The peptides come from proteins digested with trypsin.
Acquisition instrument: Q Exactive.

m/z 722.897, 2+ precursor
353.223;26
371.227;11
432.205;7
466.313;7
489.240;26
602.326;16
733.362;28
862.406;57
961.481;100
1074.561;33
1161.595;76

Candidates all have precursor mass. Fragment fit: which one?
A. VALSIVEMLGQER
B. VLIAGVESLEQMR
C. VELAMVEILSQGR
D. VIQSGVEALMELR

A

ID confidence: 99%
Labelled peaks:
- y4, 489.240
- y5, 602.326
- y6, 733.362
- y7, 862.406
- y8, 961.481
- y9, 1074.561
- y10, 1161.595
- b4, 371.227
- b4-H2O, 353.223